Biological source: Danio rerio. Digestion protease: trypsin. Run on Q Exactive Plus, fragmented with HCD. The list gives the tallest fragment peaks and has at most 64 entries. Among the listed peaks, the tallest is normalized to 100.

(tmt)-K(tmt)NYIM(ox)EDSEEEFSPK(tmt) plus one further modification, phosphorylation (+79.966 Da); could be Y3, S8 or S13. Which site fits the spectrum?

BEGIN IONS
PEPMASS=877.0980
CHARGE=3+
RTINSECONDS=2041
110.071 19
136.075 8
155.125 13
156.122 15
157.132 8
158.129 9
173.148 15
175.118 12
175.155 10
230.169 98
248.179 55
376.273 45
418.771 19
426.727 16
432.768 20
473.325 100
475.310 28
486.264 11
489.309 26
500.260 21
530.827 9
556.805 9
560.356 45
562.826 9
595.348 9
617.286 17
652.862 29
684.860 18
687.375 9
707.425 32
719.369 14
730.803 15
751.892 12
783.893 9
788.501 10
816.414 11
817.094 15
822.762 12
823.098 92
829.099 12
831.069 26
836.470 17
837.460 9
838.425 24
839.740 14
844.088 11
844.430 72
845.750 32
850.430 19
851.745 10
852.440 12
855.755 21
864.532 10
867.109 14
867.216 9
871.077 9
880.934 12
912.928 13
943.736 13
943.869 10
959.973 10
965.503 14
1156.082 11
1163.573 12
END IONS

Looking at b3^2 at 432.768, b4^2 at 489.309 and b7^2 at 684.860, the match is with S8, not with Y3. The modification must be on S8, not on S13, to fit y3 at 560.356, y4 at 707.425 and y5 at 836.470. The site is S8, and the peptide is written (tmt)-K(tmt)NYIM(ox)EDS(ph)EEEFSPK(tmt).

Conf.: secure, 99%
Peak labels:
376.27 → y1
473.33 → y2
560.36 → y3
707.43 → y4
836.47 → y5
965.50 → y6
864.53 → b3
432.77 → b3^2
489.31 → b4^2
562.83 → b5^2
684.86 → b7^2
1163.57 → y8-H3PO4
719.37 → b8-H3PO4^2
783.89 → b9-H3PO4^2
912.93 → b11-H3PO4^2
844.43 → parent-H3PO4^3
855.76 → parent-CH4SO^3
871.08 → parent-H2O^3
136.08 → imm(Y)
230.17 → tag ion